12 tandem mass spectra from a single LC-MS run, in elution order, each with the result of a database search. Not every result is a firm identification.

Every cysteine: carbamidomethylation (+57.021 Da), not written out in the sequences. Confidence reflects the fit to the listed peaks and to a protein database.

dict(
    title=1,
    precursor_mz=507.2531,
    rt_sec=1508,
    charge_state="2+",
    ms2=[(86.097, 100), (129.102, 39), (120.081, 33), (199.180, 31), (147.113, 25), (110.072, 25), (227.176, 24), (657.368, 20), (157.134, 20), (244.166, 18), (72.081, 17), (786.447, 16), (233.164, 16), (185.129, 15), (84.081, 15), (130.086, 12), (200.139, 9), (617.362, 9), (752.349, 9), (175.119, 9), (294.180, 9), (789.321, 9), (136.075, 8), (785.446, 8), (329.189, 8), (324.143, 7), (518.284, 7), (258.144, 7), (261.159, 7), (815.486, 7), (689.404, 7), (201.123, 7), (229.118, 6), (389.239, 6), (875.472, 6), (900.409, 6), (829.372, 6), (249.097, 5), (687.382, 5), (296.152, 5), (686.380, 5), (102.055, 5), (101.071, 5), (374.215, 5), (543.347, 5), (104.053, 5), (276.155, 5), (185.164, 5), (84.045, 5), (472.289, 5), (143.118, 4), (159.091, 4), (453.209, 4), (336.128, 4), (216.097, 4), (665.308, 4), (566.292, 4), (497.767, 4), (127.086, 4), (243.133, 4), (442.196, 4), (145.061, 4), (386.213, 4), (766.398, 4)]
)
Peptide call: LAEQYDFK
Estimated probability: 55%
Runners-up: none of these - 45%
Precursor neutral mass: 1012.492 Da
Fragment annotation:
y1 +K 147.113
y2 +F 294.180
y6 829.372
y7 +A 900.409
b2 +LA 185.129
y1-H2O 129.102
y1-NH3 130.086
y7-NH3 2+ 442.196
a2 157.134
imm(E-H2O) 84.045
imm(K-NH3) 84.081
imm(L/I) 86.097
imm(Q) 101.071
imm(E) 102.055
imm(F) 120.081
imm(Y) 136.075

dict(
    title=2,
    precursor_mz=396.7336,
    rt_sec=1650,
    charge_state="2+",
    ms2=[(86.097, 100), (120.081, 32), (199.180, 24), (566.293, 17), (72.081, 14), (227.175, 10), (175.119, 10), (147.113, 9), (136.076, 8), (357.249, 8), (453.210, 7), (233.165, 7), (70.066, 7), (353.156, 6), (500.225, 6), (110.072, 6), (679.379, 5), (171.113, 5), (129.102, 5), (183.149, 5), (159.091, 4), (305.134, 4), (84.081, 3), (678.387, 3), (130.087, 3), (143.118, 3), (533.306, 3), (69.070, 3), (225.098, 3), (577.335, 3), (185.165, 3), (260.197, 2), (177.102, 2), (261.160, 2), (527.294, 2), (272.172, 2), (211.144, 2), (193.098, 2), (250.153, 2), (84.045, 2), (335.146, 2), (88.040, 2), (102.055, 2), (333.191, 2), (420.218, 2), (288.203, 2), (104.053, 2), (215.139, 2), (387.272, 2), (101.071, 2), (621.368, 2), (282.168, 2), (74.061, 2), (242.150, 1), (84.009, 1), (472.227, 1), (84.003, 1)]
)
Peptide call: unknown
Precursor neutral mass: 791.453 Da

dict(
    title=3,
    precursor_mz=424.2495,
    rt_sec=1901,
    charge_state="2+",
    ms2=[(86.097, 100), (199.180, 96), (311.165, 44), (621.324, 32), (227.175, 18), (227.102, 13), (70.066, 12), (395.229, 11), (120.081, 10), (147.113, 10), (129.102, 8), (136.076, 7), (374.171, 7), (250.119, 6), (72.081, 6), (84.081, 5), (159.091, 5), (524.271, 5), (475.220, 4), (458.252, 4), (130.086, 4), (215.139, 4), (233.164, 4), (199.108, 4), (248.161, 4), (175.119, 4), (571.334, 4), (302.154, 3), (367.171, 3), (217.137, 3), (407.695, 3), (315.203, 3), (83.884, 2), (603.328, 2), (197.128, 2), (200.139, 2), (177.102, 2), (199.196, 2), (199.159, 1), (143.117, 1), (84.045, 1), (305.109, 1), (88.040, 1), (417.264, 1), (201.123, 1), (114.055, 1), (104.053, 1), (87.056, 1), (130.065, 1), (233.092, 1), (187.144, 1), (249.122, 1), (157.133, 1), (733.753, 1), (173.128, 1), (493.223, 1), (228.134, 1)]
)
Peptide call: LIPEFTK
Estimated probability: 80%
Runners-up: none of these - 20%
Precursor neutral mass: 846.484 Da
Fragment annotation:
y1 +K 147.113
y2 +T 248.161
y3 +F 395.229
y4 +E 524.271
y5 +P 621.324
y5 2+ 311.165
b2 +LI 227.175
y1-H2O 129.102
y1-NH3 130.086
a2 199.180
PE-CO internal 199.108
PE internal 227.102
FT internal 249.122
PEF internal 374.171
PEFT internal 475.220
imm(P) 70.066
imm(E-H2O) 84.045
imm(K-NH3) 84.081
imm(L/I) 86.097
imm(F) 120.081

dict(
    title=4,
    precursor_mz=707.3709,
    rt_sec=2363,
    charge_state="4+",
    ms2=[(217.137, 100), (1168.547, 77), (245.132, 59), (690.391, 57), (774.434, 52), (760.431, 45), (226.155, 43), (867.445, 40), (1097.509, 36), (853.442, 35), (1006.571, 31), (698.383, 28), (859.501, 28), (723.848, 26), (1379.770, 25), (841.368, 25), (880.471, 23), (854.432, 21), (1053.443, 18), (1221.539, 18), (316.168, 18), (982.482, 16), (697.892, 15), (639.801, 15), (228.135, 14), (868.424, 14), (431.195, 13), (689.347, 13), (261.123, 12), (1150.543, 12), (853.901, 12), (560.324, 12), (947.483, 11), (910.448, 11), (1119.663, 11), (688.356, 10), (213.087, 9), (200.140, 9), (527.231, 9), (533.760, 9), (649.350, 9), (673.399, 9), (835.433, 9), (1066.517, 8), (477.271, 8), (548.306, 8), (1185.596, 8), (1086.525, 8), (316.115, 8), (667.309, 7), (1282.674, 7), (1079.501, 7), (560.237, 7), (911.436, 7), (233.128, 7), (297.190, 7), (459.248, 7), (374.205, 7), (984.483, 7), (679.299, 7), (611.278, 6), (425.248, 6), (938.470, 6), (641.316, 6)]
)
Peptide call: none found
Precursor neutral mass: 2825.454 Da

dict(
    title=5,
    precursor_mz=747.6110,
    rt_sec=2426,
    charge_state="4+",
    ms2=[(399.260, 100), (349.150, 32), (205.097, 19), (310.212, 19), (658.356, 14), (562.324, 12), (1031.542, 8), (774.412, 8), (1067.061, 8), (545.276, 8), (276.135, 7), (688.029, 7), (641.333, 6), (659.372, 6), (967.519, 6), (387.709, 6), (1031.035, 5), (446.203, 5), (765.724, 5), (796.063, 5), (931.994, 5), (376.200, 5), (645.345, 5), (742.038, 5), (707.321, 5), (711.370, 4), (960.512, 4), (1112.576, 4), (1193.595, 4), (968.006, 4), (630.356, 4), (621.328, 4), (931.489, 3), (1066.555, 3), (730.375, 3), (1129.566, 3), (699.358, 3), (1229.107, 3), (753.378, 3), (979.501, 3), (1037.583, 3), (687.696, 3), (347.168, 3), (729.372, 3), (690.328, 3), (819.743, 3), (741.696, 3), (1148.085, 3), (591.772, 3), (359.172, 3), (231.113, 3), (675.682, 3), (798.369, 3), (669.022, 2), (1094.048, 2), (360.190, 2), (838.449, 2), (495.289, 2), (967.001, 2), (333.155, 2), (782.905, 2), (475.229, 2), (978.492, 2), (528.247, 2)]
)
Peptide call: no peptide assigned
Precursor neutral mass: 2986.415 Da

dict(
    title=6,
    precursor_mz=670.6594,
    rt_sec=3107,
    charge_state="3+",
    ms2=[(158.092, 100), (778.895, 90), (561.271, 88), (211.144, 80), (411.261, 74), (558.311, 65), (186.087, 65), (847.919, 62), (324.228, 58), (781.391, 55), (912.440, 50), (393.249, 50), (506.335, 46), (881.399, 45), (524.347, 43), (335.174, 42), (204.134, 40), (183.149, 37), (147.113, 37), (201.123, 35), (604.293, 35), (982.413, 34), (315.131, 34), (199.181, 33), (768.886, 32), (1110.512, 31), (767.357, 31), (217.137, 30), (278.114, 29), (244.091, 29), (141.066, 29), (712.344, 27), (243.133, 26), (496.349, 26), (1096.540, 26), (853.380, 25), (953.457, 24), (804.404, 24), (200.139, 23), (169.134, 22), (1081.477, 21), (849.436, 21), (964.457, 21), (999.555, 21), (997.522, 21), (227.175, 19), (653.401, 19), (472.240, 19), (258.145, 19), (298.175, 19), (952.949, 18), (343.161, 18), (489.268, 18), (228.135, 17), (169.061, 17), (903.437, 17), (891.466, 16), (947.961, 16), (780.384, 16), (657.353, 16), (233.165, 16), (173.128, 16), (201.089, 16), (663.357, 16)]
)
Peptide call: not identified
Precursor neutral mass: 2008.956 Da

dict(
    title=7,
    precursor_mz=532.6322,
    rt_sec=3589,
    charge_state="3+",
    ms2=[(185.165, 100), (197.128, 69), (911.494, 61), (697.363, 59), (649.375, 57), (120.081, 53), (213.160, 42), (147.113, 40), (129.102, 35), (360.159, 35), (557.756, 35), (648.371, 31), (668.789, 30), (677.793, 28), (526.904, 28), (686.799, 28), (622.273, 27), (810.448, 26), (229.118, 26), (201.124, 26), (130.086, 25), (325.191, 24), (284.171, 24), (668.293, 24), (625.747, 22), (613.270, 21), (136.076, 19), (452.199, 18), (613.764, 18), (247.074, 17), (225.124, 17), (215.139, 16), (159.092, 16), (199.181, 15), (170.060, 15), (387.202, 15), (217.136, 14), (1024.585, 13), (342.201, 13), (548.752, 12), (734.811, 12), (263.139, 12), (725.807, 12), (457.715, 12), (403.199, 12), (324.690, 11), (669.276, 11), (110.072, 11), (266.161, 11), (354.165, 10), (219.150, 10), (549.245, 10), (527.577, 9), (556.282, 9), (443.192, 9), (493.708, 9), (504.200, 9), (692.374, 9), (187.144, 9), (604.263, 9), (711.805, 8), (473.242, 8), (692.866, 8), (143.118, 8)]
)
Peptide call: no confident match
Precursor neutral mass: 1594.875 Da

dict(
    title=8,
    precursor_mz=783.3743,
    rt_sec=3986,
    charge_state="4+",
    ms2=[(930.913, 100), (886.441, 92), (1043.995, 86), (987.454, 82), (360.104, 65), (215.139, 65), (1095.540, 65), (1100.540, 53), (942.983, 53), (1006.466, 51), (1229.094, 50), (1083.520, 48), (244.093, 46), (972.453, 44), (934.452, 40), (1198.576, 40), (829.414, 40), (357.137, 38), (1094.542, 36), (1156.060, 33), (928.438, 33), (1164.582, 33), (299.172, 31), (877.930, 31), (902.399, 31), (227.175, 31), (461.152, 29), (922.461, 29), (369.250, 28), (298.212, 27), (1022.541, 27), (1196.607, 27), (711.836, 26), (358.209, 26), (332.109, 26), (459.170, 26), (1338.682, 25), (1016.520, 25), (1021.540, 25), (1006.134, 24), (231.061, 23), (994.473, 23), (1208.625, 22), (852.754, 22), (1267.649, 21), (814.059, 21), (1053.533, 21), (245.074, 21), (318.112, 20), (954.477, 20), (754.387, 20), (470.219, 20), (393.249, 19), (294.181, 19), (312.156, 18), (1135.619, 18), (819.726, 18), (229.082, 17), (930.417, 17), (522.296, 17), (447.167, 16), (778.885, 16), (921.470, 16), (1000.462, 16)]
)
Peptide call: unassigned
Precursor neutral mass: 3129.468 Da

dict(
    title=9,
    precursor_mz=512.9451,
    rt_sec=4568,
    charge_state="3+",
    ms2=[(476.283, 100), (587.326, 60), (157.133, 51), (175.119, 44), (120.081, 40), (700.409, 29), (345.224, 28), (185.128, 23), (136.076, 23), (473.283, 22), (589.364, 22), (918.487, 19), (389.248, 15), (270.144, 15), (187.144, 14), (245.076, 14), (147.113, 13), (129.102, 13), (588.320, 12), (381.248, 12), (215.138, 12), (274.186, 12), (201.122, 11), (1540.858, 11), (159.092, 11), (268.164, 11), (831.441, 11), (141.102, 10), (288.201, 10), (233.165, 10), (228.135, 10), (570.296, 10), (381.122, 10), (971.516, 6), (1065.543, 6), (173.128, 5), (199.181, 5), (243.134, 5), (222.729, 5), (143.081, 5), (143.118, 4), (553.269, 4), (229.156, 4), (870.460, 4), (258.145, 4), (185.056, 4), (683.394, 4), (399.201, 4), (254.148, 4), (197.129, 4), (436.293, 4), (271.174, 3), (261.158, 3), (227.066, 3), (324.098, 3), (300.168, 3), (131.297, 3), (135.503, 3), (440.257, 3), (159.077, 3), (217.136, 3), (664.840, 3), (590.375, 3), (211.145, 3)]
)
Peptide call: ALSSLFSMLNQAVR
Estimated probability: 99%
Precursor error: +0.3 ppm
Share of listed intensity explained: 48%
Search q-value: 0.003
Protein match: Dynein heavy chain, cytoplasmic (PSYICH_LOCUS14417, A0A9P0D5D5)
Precursor neutral mass: 1535.813 Da
Fragment annotation:
y1 +R 175.119
y2 +V 274.186
y3 +A 345.224
y4 +Q 473.283
y5 +N 587.326
y6 +L 700.409
y7 +M 831.441
y8 +S 918.487
y9 +F 1065.543
b2 +AL 185.128
y5-NH3 570.296
b3-H2O 254.148
a2 157.133
LS-CO internal 173.128
LS internal 201.122
LN internal 228.135
LF-CO internal 233.165
LF internal 261.158
imm(F) 120.081

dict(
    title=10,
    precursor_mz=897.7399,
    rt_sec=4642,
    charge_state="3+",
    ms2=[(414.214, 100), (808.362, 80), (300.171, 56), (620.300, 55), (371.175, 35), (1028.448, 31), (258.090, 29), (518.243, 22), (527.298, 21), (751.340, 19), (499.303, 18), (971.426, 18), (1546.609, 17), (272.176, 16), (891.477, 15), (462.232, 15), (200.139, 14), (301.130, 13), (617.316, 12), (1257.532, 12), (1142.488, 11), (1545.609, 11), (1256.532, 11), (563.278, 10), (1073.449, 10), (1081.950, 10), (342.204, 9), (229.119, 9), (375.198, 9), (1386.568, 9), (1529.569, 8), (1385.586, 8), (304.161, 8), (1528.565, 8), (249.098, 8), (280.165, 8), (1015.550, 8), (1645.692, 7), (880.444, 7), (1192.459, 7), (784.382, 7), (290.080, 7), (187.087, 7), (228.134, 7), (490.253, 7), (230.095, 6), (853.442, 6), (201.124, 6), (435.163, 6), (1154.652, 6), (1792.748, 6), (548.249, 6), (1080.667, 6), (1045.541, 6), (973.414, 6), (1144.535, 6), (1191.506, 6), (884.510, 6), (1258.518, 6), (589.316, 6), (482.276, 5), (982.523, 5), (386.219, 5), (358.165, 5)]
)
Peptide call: no confident match
Precursor neutral mass: 2690.198 Da
A peptide near this m/z would explain some peaks: LWNIPCIFVCENNGYGMGTSAER (3+), giving b2 300.171, y2 304.161, y3 375.198, b3 414.214, y4 462.232, b4 527.298, y5 563.278, y6 620.300, y7 751.340, b6 784.382, y8 808.362, y9 971.426, y10 1028.448, y11 1142.488, y12 1256.532, y14 1545.609

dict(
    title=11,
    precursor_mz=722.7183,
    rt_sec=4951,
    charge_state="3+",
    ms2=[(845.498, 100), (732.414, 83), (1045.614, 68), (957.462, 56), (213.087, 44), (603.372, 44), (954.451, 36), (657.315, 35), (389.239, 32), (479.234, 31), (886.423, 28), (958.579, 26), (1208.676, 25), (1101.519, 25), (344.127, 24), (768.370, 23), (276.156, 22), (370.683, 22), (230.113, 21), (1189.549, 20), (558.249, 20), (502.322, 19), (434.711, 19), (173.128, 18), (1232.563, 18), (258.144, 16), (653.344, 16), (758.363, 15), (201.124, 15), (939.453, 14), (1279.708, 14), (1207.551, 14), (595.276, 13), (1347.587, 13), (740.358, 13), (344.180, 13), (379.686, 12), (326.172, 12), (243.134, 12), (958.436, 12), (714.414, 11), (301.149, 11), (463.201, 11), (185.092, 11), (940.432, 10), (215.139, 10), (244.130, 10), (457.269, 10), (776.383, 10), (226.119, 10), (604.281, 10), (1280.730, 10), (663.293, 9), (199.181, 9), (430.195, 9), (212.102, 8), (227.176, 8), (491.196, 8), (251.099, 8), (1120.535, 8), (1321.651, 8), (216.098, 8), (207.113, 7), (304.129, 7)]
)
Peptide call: unidentified
Precursor neutral mass: 2165.133 Da

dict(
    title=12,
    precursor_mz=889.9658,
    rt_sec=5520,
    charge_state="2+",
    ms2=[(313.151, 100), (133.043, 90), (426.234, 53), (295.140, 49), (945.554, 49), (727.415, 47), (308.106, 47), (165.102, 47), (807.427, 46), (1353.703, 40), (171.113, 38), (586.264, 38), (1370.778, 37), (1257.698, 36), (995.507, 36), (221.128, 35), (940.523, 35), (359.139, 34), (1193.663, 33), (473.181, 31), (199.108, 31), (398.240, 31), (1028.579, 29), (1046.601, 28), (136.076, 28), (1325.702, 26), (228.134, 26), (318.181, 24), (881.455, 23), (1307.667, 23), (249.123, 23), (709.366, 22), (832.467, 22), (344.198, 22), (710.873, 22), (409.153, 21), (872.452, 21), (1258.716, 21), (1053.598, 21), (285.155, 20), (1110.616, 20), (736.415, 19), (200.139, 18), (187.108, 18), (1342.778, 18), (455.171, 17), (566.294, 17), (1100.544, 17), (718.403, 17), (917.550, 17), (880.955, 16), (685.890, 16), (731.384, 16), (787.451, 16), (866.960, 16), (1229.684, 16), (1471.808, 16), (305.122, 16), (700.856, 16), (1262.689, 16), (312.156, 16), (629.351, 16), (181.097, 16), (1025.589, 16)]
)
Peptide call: unassigned
Precursor neutral mass: 1777.917 Da

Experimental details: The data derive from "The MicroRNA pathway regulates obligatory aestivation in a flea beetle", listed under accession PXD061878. Sample: Psylliodes chrysocephalus. Conditions of this sample: material: whole body, adult females (pool of 4). The enzyme used for digestion was trypsin. Fragmentation: HCD; instrument: Q Exactive.